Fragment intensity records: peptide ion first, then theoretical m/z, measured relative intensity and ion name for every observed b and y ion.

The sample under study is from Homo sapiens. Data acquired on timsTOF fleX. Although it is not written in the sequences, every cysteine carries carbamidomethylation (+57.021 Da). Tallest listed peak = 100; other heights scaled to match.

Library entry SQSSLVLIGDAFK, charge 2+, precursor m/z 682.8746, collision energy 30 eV
```
216.098 (56.4) <b2>
294.181 (38.9) <y2>
303.130 (45.0) <b3>
365.218 (42.3) <y3>
390.162 (75.1) <b4>
480.245 (39.6) <y4>
503.246 (53.7) <b5>
537.267 (48.3) <y5>
602.314 (29.5) <b6>
650.351 (100.0) <y6>
715.398 (46.3) <b7>
763.435 (98.0) <y7>
828.483 (28.9) <b8>
862.503 (38.3) <y8>
885.504 (57.0) <b9>
975.587 (29.5) <y9>
1000.531 (6.7) <b10>
1062.619 (51.0) <y10>
1071.568 (34.2) <b11>
1149.651 (49.0) <y11>
```

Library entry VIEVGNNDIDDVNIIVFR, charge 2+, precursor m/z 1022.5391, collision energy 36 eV
```
213.160 (58.4) <b2>
322.187 (67.5) <y2>
342.202 (64.9) <b3>
421.256 (98.7) <y3>
441.271 (72.7) <b4>
534.340 (100.0) <y4>
612.335 (85.7) <b6>
726.378 (53.2) <b7>
761.467 (71.4) <y6>
860.535 (62.4) <y7>
975.562 (39.0) <y8>
1090.589 (64.9) <y9>
1184.543 (11.7) <b11>
1203.673 (42.8) <y10>
1603.807 (11.7) <y14>
```

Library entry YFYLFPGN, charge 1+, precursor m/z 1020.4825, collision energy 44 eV
```
287.135 (49.3) <y3>
434.203 (44.2) <y4>
474.202 (100.0) <b3>
587.286 (50.7) <b4>
710.351 (43.5) <y6>
734.355 (34.8) <b5>
831.408 (42.0) <b6>
857.419 (30.4) <y7>
888.429 (23.2) <b7>
```

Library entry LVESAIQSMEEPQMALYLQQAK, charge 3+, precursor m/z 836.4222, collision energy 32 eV
```
342.202 (41.0) <b3>
346.208 (38.0) <y3>
432.253 (29.3) <y7^2>
467.771 (28.8) <y8^2>
474.267 (34.6) <y4>
500.271 (23.4) <b5>
533.292 (32.7) <y9^2>
587.351 (55.1) <y5>
597.321 (37.5) <y10^2>
613.356 (61.5) <b6>
645.847 (93.7) <y11^2>
710.369 (39.0) <y12^2>
741.414 (100.0) <b7>
750.414 (43.4) <y6>
774.890 (35.6) <y13^2>
828.446 (25.4) <b8>
840.410 (37.5) <y14^2>
863.499 (76.1) <y7>
883.926 (35.1) <y15^2>
934.536 (43.9) <y8>
947.956 (55.1) <y16^2>
959.487 (28.8) <b9>
1004.498 (61.5) <y17^2>
1065.576 (34.2) <y9>
1083.532 (20.5) <y19^2>
1088.529 (29.8) <b10>
1197.588 (32.2) <y21^2>
1217.572 (25.4) <b11>
1290.688 (34.2) <y11>
1314.625 (28.8) <b12>
1442.683 (20.0) <b13>
1573.724 (21.9) <b14>
```

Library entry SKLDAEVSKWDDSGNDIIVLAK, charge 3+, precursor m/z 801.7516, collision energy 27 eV
```
444.245 (100.0) <b4>
771.497 (63.4) <y7>
830.425 (78.9) <b8>
942.562 (83.1) <y9>
944.986 (88.7) <y17^2>
1144.621 (71.8) <y11>
```

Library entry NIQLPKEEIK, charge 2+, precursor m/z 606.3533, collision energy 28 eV
```
356.193 (57.4) <b3>
518.282 (56.5) <y4>
646.377 (32.4) <y5>
743.430 (71.3) <y6>
823.467 (50.9) <b7>
856.514 (48.1) <y7>
952.510 (55.6) <b8>
984.572 (100.0) <y8>
1065.594 (28.7) <b9>
```